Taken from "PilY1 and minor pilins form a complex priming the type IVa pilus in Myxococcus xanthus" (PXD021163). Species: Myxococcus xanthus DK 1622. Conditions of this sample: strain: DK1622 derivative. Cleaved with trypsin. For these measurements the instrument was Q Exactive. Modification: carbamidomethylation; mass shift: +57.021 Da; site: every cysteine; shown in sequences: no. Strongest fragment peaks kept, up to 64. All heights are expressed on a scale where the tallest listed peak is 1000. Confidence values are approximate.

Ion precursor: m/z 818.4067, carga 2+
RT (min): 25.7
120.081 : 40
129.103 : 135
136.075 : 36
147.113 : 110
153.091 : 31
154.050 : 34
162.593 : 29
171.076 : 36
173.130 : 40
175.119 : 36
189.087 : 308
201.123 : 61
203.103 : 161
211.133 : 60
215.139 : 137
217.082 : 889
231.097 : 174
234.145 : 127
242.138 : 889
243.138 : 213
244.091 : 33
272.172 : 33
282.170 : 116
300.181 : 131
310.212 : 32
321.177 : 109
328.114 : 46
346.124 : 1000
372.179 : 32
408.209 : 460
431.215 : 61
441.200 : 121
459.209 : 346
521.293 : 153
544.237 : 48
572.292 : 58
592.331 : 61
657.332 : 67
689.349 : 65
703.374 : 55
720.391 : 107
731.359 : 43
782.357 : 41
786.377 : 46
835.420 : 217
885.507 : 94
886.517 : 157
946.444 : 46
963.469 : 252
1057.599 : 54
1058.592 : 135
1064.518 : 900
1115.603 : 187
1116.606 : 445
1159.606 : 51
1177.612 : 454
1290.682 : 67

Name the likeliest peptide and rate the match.
SEELLTQDQAISSSK
Confidence: near certain, 99%

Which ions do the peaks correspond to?
y1-H2O at 129.103, y1 at 147.113, int IS-CO at 173.130, a2 at 189.087, int IS at 201.123, int LT at 215.139, b2 at 217.082, y2 at 234.145, int QD at 244.091, y3 at 321.177, b3-H2O at 328.114, b3 at 346.124, int EEL at 372.179, y4 at 408.209, a4 at 431.215, b4-H2O at 441.200, b4 at 459.209, y5 at 521.293, b5 at 572.292, y6 at 592.331, y7 at 720.391, y8 at 835.420, y9-NH3 at 946.444, y9 at 963.469, y10 at 1064.518, y11-H2O at 1159.606, y11 at 1177.612, y12 at 1290.682

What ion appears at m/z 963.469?
The peak at m/z 963.469 is assigned to y9, which represents the last 9 residues (QDQAISSSK), charge 1+.

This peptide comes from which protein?
Peptidase, M16 (Pitrilysin) family (MXAN_2091, Q1DAK3), residues 505 to 519.

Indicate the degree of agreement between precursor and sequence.
The theoretical m/z is 818.4072, which gives an error of -0.6 ppm.